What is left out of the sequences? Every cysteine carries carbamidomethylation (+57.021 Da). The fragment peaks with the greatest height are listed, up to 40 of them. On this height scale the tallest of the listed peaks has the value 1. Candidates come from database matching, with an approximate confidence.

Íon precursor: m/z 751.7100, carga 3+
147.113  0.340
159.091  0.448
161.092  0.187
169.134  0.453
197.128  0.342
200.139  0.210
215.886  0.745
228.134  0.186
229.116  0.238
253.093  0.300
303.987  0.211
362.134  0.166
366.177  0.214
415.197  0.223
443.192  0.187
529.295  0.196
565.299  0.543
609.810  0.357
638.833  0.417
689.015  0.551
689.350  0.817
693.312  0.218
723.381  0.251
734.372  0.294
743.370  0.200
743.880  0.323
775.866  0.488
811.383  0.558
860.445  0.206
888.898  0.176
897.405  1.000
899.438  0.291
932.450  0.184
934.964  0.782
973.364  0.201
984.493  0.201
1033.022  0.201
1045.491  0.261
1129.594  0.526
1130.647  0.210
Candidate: TSPVADAAGWVDVDKDTLQHK
Reliability: 0.90
Modifications: none
Calculated mass: 2252.1073 Da
Mass error: +0.4 ppm
Backbone bonds with an ion: 5 of 20
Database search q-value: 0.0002
Precursor neutral mass: 2252.108 Da
Order not fixed by the main ion series: T1-S2, P3-V4, D6-V13, D14-H20
Fragment annotation: 147.113 [y1+ +K]; 984.493 [y8+]; 899.438 [y16++]; 934.964 [y17++ +A]; 1033.022 [y19++ +PV]; 689.015 [y19+++]; 723.381 [y6-H2O+]; 1045.491 [b20-NH3++]; 161.092 [a2+]; 159.091 [immonium W]; 689.350 [y19+++ isotope]

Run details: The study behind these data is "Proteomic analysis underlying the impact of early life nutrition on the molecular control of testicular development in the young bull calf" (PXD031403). Source species: Bos taurus. Recorded for this sample: material: testes parenchyma. The enzyme used for digestion was trypsin. Instrument and fragmentation method: Q Exactive, HCD.